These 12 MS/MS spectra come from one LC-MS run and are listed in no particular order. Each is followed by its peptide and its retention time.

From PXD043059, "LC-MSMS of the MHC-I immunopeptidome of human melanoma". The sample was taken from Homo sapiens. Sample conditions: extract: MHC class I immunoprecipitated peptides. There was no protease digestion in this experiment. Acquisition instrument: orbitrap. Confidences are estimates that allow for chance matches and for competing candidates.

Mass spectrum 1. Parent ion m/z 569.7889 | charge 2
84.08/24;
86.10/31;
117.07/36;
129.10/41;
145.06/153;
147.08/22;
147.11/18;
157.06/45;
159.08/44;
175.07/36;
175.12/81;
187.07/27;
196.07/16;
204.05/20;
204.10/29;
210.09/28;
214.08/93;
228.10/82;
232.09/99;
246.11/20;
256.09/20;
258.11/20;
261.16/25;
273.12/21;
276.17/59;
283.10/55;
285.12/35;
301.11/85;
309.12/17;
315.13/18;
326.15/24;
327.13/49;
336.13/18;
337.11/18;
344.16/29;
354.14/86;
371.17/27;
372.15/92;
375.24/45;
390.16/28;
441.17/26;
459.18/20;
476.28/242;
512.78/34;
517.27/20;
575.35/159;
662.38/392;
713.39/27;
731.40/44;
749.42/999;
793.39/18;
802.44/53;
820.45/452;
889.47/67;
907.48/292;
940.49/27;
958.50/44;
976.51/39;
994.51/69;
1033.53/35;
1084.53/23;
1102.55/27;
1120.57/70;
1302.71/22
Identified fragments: 175.12 (y1), 276.17 (y2), 375.24 (y3), 476.28 (y4), 575.35 (y5), 662.38 (y6), 749.42 (y7), 820.45 (y8), 907.48 (y9), 994.51 (y10), 145.06 (b2), 232.09 (b3), 390.16 (b5), 731.40 (y7-H2O), 802.44 (y8-H2O), 889.47 (y9-H2O), 976.51 (y10-H2O), 1033.53 (y11-H2O), 517.27 (y11-H2O^2), 214.08 (b3-H2O), 301.11 (b4-H2O), 372.15 (b5-H2O), 459.18 (b6-H2O), 117.07 (a2), 204.10 (a3), 147.08 (internal SS-CO), 157.06 (internal SS-H2O), 159.08 (internal SA), 175.07 (internal SS), 228.10 (internal SSA-H2O), 246.11 (internal SSA)
Shortlist:
- SGSSASSVTVTR, probability 99%
Elution time: 26.4 minutes

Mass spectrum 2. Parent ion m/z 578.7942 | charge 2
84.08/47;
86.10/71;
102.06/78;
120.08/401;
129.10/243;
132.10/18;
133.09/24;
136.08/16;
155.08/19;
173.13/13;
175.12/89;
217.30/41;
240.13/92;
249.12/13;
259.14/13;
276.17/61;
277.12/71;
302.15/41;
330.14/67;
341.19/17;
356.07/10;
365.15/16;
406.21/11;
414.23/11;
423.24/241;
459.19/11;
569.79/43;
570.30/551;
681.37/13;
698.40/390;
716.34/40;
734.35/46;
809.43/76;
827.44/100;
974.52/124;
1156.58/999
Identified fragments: 175.12 (y1), 276.17 (y2), 423.24 (y3), 570.30 (y4), 698.40 (y5), 827.44 (y6), 414.23 (y6^2), 330.14 (b3), 459.19 (b4), 734.35 (b6), 259.14 (y2-NH3), 406.21 (y3-NH3), 681.37 (y5-NH3), 341.19 (y5-NH3^2), 809.43 (y6-H2O), 716.34 (b6-H2O), 155.08 (a2), 302.15 (a3), 569.79 (prec-H2O^2), 1156.58 (prec), 249.12 (internal FT), 277.12 (internal FE), 84.08 (immonium K-NH3), 102.06 (immonium E), 120.08 (immonium F)
Shortlist:
- (-17.03)-QAFEKFFTR, probability 99%
Elution time: 81.3 minutes

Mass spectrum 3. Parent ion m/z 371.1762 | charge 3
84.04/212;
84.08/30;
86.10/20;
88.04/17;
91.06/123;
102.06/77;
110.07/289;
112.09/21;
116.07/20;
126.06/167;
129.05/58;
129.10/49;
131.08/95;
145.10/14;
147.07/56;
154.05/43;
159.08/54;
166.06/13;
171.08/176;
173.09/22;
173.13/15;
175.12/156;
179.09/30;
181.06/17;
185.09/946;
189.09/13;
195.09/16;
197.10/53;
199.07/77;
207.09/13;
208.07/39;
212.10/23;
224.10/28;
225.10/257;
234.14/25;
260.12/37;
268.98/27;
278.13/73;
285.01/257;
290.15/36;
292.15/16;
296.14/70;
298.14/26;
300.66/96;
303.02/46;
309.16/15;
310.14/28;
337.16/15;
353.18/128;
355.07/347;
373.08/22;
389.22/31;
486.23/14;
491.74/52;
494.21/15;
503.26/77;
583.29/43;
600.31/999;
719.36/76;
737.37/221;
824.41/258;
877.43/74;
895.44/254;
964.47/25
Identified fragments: 175.12 (y1), 290.15 (y2), 389.22 (y3), 503.26 (y4), 600.31 (y5), 300.66 (y5^2), 737.37 (y6), 824.41 (y7), 895.44 (y8), 491.74 (y9^2), 486.23 (y4-NH3), 583.29 (y5-NH3), 292.15 (y5-NH3^2), 719.36 (y6-H2O), 877.43 (y8-H2O), 964.47 (y9-H2O), 199.07 (b2-H2O), 494.21 (b5-H2O), 102.06 (a1), 189.09 (a2), 131.08 (internal SA-CO), 159.08 (internal SA), 197.10 (internal SH-CO), 207.09 (internal SH-H2O), 212.10 (internal PN), 225.10 (internal SH), 278.13 (internal ASH-H2O), 296.14 (internal ASH), 84.04 (immonium E-H2O), 88.04 (immonium D), 110.07 (immonium H), 112.09 (immonium R-NH3)
Shortlist:
- ESASHPNVDR, probability 99%
Elution time: 16.5 minutes

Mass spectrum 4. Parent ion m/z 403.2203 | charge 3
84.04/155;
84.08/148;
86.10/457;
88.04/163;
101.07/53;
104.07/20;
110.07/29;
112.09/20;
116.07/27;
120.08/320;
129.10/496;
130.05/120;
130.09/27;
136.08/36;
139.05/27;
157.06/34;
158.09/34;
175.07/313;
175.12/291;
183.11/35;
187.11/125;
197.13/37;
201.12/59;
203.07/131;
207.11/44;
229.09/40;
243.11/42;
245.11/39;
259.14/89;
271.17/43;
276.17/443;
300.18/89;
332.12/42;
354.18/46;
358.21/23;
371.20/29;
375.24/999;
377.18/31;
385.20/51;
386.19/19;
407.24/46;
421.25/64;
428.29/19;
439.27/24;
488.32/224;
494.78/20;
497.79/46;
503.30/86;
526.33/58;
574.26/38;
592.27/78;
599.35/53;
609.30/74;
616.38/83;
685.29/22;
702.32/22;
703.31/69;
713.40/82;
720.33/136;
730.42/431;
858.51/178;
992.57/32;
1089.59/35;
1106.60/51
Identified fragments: 175.12 (y1), 276.17 (y2), 375.24 (y3), 488.32 (y4), 616.38 (y5), 730.42 (y6), 858.51 (y7), 503.30 (y8^2), 203.07 (b2), 592.27 (b5), 720.33 (b6), 158.09 (y1-NH3), 259.14 (y2-NH3), 358.21 (y3-NH3), 599.35 (y5-NH3), 300.18 (y5-NH3^2), 713.40 (y6-NH3), 421.25 (y7-NH3^2), 494.78 (y8-NH3^2), 332.12 (b3-H2O), 574.26 (b5-H2O), 702.32 (b6-H2O), 703.31 (b6-NH3), 88.04 (a1), 175.07 (a2), 183.11 (internal VT-H2O), 201.12 (internal VT), 243.11 (internal NQ), 371.20 (internal KNQ), 84.04 (immonium Q-NH3), 84.08 (immonium K-NH3), 86.10 (immonium L/I), 101.07 (immonium Q), 112.09 (immonium R-NH3), 120.08 (immonium F)
Shortlist:
- DSFKNQLVTR, probability 99%
Elution time: 41.2 minutes

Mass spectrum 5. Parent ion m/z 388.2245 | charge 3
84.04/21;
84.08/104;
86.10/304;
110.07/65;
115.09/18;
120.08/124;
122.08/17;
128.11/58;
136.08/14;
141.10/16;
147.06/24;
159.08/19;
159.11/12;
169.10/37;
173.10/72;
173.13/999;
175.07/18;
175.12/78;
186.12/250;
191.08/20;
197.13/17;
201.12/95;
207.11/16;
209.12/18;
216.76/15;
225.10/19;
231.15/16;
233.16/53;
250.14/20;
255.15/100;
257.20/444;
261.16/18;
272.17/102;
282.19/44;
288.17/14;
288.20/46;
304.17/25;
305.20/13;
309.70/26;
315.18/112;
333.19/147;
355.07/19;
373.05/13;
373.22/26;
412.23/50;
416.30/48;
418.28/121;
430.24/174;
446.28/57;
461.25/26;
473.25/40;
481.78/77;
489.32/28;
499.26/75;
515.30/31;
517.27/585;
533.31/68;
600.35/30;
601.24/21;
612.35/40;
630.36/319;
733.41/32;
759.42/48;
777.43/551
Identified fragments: 175.12 (y1), 272.17 (y2), 373.22 (y3), 430.24 (y4), 517.27 (y5), 630.36 (y6), 777.43 (y7), 481.78 (y9^2), 201.12 (b2), 533.31 (b5), 255.15 (y2-NH3), 412.23 (y4-H2O), 207.11 (y4-NH3^2), 499.26 (y5-H2O), 250.14 (y5-H2O^2), 612.35 (y6-H2O), 759.42 (y7-H2O), 515.30 (b5-H2O), 173.13 (a2), 159.08 (internal GT), 186.12 (internal GK), 233.16 (internal FI-CO), 261.16 (internal FI), 333.19 (internal GKF), 446.28 (internal IGKF), 84.08 (immonium K-NH3), 86.10 (immonium L/I), 120.08 (immonium F)
Shortlist:
- SIGKFISGTPR, probability 99%
Elution time: 47.1 minutes

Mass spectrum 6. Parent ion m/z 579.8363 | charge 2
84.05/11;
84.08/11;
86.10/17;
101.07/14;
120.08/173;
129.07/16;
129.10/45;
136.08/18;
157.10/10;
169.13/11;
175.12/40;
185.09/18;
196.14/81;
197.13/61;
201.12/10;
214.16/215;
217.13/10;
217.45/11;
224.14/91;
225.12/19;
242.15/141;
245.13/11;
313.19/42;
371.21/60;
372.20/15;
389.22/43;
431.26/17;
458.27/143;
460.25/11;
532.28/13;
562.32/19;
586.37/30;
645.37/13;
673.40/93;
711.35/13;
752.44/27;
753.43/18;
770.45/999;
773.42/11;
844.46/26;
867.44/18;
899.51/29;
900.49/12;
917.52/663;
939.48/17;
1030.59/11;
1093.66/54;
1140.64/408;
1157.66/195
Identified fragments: 175.12 (y1), 458.27 (y4), 586.37 (y5), 673.40 (y6), 770.45 (y7), 917.52 (y8), 242.15 (b2), 389.22 (b3), 245.13 (y2-NH3), 752.44 (y7-H2O), 753.43 (y7-NH3), 899.51 (y8-H2O), 900.49 (y8-NH3), 224.14 (b2-H2O), 225.12 (b2-NH3), 371.21 (b3-H2O), 372.20 (b3-NH3), 101.07 (a1), 214.16 (a2), 157.10 (internal PS-CO), 169.13 (internal PV-CO), 185.09 (internal PS), 197.13 (internal PV), 313.19 (internal PSK), 460.25 (internal FPSK), 84.05 (immonium Q-NH3), 84.08 (immonium K-NH3), 86.10 (immonium L/I), 120.08 (immonium F)
Shortlist:
- QIFPSKPVSR, probability 99%
Elution time: 42.0 minutes

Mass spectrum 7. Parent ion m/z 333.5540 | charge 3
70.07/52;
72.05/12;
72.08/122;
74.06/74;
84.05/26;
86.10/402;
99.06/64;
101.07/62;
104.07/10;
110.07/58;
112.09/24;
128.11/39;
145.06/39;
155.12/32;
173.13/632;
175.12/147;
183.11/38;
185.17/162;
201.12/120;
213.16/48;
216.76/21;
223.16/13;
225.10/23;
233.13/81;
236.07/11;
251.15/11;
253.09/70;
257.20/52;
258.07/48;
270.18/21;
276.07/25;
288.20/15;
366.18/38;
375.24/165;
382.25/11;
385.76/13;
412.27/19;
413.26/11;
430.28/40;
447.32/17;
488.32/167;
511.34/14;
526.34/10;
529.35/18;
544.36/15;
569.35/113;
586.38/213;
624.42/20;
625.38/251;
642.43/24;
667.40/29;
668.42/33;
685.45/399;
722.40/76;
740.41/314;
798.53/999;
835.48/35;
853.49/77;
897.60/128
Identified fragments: 175.12 (y1), 529.35 (y4), 586.38 (y5), 685.45 (y6), 798.53 (y7), 897.60 (y8), 201.12 (b2), 413.26 (y3-NH3), 569.35 (y5-NH3), 668.42 (y6-NH3), 183.11 (b2-H2O), 74.06 (a1), 173.13 (a2), 185.17 (internal VI-CO), 213.16 (internal VI), 270.18 (internal IVG), 412.27 (internal GVVR), 72.08 (immonium V), 86.10 (immonium L/I), 112.09 (immonium R-NH3)
Shortlist:
- TVIVGVVRR, probability 99%
Probably co-isolated: GSIDHISIR (3+, m/z 333.19): 145.06 (b2), 288.20 (y2), 375.24 (y3), 488.32 (y4), 625.38 (y5), 740.41 (y6), 853.49 (y7)
Elution time: 43.7 minutes

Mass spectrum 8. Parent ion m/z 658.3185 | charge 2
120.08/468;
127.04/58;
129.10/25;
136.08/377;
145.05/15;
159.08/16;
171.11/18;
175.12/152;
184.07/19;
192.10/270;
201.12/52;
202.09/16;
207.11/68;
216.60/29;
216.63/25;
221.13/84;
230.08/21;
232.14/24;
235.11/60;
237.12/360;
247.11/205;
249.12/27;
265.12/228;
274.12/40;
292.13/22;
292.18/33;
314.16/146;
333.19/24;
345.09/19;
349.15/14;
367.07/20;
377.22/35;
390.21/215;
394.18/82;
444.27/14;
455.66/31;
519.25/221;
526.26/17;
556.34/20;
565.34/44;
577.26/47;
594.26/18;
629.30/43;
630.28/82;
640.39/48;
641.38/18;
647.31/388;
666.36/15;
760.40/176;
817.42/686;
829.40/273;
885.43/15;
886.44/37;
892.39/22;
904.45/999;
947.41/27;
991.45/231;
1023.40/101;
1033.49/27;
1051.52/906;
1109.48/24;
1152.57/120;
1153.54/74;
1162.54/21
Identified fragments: 175.12 (y1), 232.14 (y2), 333.19 (y3), 390.21 (y4), 519.25 (y5), 647.31 (y6), 760.40 (y7), 817.42 (y8), 904.45 (y9), 1051.52 (y10), 526.26 (y10^2), 1152.57 (y11), 265.12 (b2), 629.30 (y6-H2O), 630.28 (y6-NH3), 886.44 (y9-H2O), 247.11 (b2-H2O), 394.18 (b3-H2O), 237.12 (a2), 159.08 (internal GT), 171.11 (internal GL), 207.11 (internal FS-CO), 221.13 (internal TF-CO), 235.11 (internal FS), 249.12 (internal TF), 274.12 (internal FSG-H2O), 292.13 (internal FSG), 120.08 (immonium F), 136.08 (immonium Y)
Shortlist:
- YTFSGLQEGTGR, probability 99%
Elution time: 55.2 minutes

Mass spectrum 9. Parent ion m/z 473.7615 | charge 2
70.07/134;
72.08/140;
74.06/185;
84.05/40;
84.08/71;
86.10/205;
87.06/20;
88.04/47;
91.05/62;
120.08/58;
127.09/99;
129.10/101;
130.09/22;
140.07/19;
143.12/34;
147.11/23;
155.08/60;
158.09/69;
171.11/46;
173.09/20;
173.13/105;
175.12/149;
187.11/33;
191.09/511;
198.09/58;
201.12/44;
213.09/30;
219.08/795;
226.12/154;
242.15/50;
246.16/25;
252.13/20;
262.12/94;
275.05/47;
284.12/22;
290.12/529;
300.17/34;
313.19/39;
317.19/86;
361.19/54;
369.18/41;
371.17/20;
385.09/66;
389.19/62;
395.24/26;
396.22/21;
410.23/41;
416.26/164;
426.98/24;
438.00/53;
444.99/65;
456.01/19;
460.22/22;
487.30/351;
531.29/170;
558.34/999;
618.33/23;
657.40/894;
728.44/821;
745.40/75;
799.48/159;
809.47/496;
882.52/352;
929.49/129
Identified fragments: 175.12 (y1), 246.16 (y2), 317.19 (y3), 416.26 (y4), 487.30 (y5), 558.34 (y6), 657.40 (y7), 728.44 (y8), 799.48 (y9), 219.08 (b2), 290.12 (b3), 389.19 (b4), 460.22 (b5), 158.09 (y1-NH3), 300.17 (y3-NH3), 155.08 (b2-CH4SO), 226.12 (b3-CH4SO), 396.22 (b5-CH4SO), 191.09 (a2), 262.12 (a3), 361.19 (a4), 143.12 (internal AV-CO), 171.11 (internal AV), 242.15 (internal AAV), 313.19 (internal AAVA), 72.08 (immonium V)
Shortlist:
- M(+15.99)AAVAAVAAR, probability 99%
Elution time: 34.8 minutes

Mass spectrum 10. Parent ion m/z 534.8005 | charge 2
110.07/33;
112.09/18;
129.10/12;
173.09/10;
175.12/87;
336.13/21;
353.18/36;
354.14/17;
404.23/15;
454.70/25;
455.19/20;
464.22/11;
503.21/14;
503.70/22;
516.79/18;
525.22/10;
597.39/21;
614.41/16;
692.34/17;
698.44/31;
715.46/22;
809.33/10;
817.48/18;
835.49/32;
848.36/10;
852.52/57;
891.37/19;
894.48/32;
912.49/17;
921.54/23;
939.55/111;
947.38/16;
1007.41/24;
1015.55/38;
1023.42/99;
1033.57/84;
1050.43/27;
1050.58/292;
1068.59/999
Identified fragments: 175.12 (y1), 614.41 (y5), 715.46 (y6), 852.52 (y7), 939.55 (y8), 354.14 (b3), 455.19 (b4), 894.48 (b8), 597.39 (y5-NH3), 698.44 (y6-NH3), 835.49 (y7-NH3), 921.54 (y8-H2O), 336.13 (b3-H2O), 1068.59 (prec), 110.07 (immonium H), 112.09 (immonium R-NH3)
Shortlist:
- ESHTGILRR, probability 99%
Elution time: 21.6 minutes

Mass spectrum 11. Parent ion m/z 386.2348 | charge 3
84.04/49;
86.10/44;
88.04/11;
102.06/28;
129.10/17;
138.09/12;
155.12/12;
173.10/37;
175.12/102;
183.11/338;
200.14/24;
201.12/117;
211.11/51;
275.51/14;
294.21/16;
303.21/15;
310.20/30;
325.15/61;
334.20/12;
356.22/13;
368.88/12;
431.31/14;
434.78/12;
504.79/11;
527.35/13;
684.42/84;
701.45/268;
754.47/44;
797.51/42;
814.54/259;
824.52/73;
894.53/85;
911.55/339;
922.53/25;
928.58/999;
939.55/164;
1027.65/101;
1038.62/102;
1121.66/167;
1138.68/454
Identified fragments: 175.12 (y1), 303.21 (y2), 431.31 (y3), 294.21 (y4^2), 701.45 (y5), 814.54 (y6), 928.58 (y7), 310.20 (y7^3), 1027.65 (y8), 684.42 (y5-NH3), 797.51 (y6-NH3), 911.55 (y7-NH3), 211.11 (b2-H2O), 325.15 (b3-H2O), 102.06 (a1), 201.12 (a2), 84.04 (immonium E-H2O), 86.10 (immonium L/I)
Shortlist:
- EVNINRKKR, probability 99%
Elution time: 11.5 minutes

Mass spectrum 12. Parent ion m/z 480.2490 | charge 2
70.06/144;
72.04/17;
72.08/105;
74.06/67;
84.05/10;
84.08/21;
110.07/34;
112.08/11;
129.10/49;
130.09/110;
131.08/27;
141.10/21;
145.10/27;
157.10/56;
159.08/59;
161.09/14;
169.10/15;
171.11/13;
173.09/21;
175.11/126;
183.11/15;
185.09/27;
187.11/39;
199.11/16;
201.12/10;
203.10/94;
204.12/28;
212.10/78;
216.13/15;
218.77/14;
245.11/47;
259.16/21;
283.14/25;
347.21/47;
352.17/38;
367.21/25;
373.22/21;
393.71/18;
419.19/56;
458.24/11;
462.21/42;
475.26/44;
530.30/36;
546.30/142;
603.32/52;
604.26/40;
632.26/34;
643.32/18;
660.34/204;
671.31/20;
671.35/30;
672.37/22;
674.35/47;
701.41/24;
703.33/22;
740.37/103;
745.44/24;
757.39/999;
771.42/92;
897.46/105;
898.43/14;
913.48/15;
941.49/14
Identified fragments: 347.21 (y3), 475.26 (y4), 546.30 (y5), 660.34 (y6), 757.39 (y7), 203.10 (b2), 458.24 (y4-NH3), 643.32 (y6-NH3), 740.37 (y7-NH3), 185.09 (b2-H2O), 74.06 (a1), 175.11 (a2), 145.10 (internal AT-CO), 171.11 (internal TP-CO), 173.09 (internal AT), 199.11 (internal TP), 212.10 (internal PN), 283.14 (internal PNA), 70.06 (immonium P), 84.05 (immonium Q-NH3)
Shortlist:
- TTPNAQATR, probability 99%
Elution time: 16.1 minutes